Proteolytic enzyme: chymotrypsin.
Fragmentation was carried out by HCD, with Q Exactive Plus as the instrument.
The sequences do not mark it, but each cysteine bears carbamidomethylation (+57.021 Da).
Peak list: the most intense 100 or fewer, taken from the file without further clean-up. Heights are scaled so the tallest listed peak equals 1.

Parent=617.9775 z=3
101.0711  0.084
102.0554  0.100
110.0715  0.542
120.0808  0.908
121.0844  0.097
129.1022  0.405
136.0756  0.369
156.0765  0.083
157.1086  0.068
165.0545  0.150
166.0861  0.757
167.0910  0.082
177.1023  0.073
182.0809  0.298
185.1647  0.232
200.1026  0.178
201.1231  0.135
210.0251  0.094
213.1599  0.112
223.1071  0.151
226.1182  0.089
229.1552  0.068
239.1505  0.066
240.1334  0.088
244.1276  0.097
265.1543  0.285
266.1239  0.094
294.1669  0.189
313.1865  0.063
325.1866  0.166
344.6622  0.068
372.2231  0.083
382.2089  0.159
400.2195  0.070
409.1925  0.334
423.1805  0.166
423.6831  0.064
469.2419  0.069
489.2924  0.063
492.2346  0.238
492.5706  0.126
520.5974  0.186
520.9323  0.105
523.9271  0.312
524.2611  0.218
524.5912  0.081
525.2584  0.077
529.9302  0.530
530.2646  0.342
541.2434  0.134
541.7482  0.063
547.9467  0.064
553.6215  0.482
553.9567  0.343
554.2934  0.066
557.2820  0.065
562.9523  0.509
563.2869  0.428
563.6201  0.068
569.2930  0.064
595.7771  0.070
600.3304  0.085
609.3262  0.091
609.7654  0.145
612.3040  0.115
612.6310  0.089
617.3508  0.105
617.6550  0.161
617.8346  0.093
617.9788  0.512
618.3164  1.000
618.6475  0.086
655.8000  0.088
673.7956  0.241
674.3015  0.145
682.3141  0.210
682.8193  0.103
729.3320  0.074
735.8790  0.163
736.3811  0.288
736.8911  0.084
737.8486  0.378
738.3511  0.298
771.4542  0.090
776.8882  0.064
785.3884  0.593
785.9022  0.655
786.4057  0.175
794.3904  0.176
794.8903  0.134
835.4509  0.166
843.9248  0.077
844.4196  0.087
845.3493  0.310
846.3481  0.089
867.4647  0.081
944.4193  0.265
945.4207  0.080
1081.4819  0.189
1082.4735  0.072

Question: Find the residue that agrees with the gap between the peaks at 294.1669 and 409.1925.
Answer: The residue mass of aspartate (D) is 115.0269, which matches the gap of 115.0256.

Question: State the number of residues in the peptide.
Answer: Number of residues: 15.

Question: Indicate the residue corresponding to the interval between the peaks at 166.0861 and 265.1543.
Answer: They sit 99.0682 apart, and that matches valine (V) (residue mass 99.0684).

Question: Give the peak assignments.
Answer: y1 +F = 166.0861; y2 +V = 265.1543; y6 = 771.4542; b2 +RH = 294.1669; b3 +D = 409.1925; b7 = 845.3493; b7^2 = 423.1805; b8 +V = 944.4193; b9 +H = 1081.4819; b9^2 = 541.2434; b10^2 +H = 609.7654; b11^2 +Q = 673.7956; b12^2 +K = 737.8486; b13^2 +L = 794.3904; b14^2 +V = 843.9248; b12-NH3^2 = 729.3320; b13-H2O^2 = 785.3884; prec-NH3^3 = 612.3040; prec^3 = 617.9788; LV-CO internal = 185.1647; LV internal = 213.1599; HQ internal = 266.1239; immonium Q = 101.0711; immonium E = 102.0554; immonium H = 110.0715; immonium F = 120.0808; immonium Y = 136.0756; immonium F isotope = 121.0844; y1 isotope = 167.0910; b7^2 isotope = 423.6831; b9^2 isotope = 541.7482; prec^3 isotope = 618.3164; prec^3 2nd isotope = 618.6475; b11^2 isotope = 674.3015; b12^2 isotope = 738.3511; b13^2 isotope = 794.8903; b14^2 isotope = 844.4196; b7 isotope = 846.3481; b8 isotope = 945.4207

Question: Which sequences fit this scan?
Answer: RHDSGYEVHHQKLVF [99%]

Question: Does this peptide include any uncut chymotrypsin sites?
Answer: 2 found, after Y6 and L13.

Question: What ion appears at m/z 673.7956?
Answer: The peak at m/z 673.7956 comes from b11^2, that is, the first 11 residues (RHDSGYEVHHQ), charge 2+.